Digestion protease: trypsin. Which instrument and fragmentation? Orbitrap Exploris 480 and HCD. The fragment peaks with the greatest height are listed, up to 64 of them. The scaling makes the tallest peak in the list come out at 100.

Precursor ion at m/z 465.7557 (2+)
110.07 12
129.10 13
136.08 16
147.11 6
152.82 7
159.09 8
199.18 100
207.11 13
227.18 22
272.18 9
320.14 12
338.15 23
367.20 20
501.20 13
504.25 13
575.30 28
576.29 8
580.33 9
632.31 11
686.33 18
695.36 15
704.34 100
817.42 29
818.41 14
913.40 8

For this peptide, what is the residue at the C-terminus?
It is lysine (K).

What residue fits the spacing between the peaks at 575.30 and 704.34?
The observed gap, 129.04, agrees with the residue mass of glutamate (E), 129.04.

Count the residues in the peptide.
It has 8 residues.

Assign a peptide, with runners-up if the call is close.
1) LIEAHYGK | 99%

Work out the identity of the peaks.
| m/z | ion |
|---|---|
| 110.07 | immonium H |
| 129.10 | y1-H2O |
| 136.08 | immonium Y |
| 147.11 | y1 |
| 199.18 | a2 |
| 227.18 | b2 |
| 320.14 | EAH-H2O internal |
| 338.15 | EAH internal |
| 367.20 | y3 |
| 504.25 | y4 |
| 575.30 | y5 |
| 686.33 | y6-H2O |
| 704.34 | y6 |
| 817.42 | y7 |

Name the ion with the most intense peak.
The ion a2 accounts for m/z 199.18: the first 2 residues (LI), charge 1+, minus CO.

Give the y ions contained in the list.
y1, y3, y4, y5, y6 and y7.